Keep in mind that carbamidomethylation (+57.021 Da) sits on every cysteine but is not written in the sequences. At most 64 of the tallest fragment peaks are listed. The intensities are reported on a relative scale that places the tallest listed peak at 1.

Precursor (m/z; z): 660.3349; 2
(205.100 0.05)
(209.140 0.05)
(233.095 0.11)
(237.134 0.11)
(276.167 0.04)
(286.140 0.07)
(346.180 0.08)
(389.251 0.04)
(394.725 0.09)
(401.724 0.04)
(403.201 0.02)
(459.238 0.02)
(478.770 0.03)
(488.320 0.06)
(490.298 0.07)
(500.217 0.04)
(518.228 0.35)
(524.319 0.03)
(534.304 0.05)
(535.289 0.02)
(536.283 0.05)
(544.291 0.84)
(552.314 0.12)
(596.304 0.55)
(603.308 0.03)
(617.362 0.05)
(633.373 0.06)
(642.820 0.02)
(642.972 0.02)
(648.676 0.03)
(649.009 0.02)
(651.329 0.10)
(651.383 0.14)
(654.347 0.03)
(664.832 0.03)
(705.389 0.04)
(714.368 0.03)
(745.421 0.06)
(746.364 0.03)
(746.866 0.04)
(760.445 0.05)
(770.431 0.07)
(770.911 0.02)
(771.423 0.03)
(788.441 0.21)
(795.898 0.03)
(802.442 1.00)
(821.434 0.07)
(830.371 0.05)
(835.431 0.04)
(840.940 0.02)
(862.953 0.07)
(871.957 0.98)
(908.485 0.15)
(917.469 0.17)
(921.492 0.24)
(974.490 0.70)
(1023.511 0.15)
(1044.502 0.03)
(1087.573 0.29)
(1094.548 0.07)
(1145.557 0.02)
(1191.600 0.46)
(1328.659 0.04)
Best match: TMIGDPSQTITR [near certain]
Mods: none
Molecular formula: C54H94N16O20S
Calculated monoisotopic mass: 1318.6551 Da
Share of listed intensity explained: 49%
Bonds covered: 9 of 11
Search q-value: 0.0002
Protein match: Alkyl hydroperoxide reductase C (ahpC, P0A0B5)
Location: 97-108
Taxon: Staphylococcus aureus
Peptide ends: one end was not made by the enzyme
Order not fixed by the main ion series: T1-M2, S7-Q8
Fragment ions: a2+ at 205.100, b2+ at 233.095, y2+ at 276.167, IGD internal at 286.140, b3+ at 346.180, y3+ at 389.251, y7++ at 401.724, b4+ at 403.201, y8++ at 459.238, y4+ at 490.298, b5-H2O+ at 500.217, b5+ at 518.228, y10-H2O++ at 535.289, y10++ at 544.291, parent-H2O++ at 651.329, y6+ at 705.389, y7+ at 802.442, b8+ at 830.371, y8+ at 917.469, y9+ at 974.490, b10+ at 1044.502, y10+ at 1087.573, b11+ at 1145.557

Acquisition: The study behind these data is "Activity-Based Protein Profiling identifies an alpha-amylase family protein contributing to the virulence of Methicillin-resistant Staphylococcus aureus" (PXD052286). The sample was taken from Staphylococcus aureus. Experimental condition: strain: USA300 JE2; material: cells; medium: tryptic soy agar with 100 mM MgCl2; time: 24 h growth; extract: streptavidin enrichment of probe-labelled proteins. enzyme=trypsin. Instrument: LTQ Orbitrap, CID.